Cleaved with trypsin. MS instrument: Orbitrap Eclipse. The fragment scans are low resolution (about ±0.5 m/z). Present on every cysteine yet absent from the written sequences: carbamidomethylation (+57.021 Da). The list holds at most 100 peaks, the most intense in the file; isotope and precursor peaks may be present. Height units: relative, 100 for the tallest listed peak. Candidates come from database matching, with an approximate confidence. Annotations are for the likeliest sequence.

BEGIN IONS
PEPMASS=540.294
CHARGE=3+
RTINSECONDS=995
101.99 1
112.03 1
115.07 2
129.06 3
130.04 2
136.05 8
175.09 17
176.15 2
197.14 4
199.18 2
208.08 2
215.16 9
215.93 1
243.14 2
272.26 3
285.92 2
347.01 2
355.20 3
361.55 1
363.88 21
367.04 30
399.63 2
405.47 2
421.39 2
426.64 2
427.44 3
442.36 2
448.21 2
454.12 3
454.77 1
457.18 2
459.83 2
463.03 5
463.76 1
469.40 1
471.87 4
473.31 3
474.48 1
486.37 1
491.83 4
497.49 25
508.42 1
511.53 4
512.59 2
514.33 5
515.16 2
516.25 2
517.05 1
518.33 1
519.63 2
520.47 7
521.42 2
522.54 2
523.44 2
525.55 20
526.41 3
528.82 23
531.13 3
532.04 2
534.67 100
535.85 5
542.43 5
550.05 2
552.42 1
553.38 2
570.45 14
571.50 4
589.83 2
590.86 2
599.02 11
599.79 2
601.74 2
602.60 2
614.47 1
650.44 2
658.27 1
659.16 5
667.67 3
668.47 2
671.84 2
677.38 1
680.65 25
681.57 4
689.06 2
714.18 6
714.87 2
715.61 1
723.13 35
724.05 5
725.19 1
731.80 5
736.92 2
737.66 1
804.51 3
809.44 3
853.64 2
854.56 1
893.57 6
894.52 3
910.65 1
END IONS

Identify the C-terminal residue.
Arginine, symbol R.

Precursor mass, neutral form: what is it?
The m/z less the proton mass (1.00728), all multiplied by 3, is 1617.860 Da.

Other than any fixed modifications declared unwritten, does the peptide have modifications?
No, there is none to report.

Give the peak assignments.
175.09 [y1], 473.31 [y4], 570.45 [y5], 363.88 [y6²⁺], 471.87 [y8²⁺], 367.04 [y9³⁺], 497.49 [y12³⁺], 893.57 [b7], 525.55 [b8²⁺], 723.13 [b12²⁺], 215.16 [a2], 534.67 [p-H2O³⁺], 136.05 [imm Y], 474.48 [y4 iso1], 571.50 [y5 iso1], 894.52 [b7 iso1]

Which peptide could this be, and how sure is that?
1. ELYDRTDRPGLKR [99%]

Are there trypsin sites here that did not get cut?
After R5 and K12; 2 in total.